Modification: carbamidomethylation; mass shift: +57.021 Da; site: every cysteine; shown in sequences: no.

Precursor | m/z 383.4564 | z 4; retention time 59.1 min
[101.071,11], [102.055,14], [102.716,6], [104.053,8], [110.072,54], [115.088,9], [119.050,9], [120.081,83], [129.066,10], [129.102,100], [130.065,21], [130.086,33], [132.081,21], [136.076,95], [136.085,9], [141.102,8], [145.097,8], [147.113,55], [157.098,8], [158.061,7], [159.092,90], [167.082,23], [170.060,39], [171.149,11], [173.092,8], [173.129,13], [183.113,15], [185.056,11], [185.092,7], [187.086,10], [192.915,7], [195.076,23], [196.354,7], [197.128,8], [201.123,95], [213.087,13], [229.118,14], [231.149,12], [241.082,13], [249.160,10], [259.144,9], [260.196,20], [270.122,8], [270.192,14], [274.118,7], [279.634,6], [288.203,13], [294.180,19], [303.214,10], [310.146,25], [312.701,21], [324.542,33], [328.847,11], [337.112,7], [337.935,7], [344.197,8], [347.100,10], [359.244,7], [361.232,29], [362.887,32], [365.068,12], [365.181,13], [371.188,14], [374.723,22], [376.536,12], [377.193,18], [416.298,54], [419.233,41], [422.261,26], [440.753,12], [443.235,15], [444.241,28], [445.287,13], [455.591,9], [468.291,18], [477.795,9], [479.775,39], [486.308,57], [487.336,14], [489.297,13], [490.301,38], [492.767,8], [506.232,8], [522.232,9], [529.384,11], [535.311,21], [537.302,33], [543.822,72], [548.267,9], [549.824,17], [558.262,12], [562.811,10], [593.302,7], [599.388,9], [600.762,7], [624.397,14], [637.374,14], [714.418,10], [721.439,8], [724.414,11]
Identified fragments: y1 (147.113), y2 (303.214), y3 (416.298), y4 (529.384), y8^2+ (486.308), y8^3+ (324.542), y9^2+ (543.822), y9^3+ (362.887), b9^2+ (558.262), y1-H2O (129.102), y1-NH3 (130.086), y5-NH3 (599.388), y8-NH3^2+ (477.795), y9-NH3^2+ (535.311), b2-H2O (241.082), a1 (102.055), internal ARQS (443.235), imm Q (101.071), imm W (159.092)
Peptide: EEWDARQSIIRK
Confidence: confident, 99%
Other candidates: none
Chemical formula: C66H107N21O21
Theoretical neutral mass: 1529.7950 Da
Precursor mass error: +0.9 ppm
Cleavages seen: 6 of 11
Protein match: ADP-ribosylation factor-like protein 6-interacting protein 4 (ARL6IP4, Q66PJ3)
Taxon: Homo sapiens
Observed mass: 1529.796 Da

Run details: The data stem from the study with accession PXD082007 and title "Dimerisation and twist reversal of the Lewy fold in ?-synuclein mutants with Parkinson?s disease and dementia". Organism: Homo sapiens. Sample conditions: material: brain; extract: sarkosyl-insoluble fraction; clinical group: Parkinson's disease; method: label-free LC-MS/MS, Q Exactive Plus. Proteolysis was carried out with trypsin. Note that fragmentation was by HCD.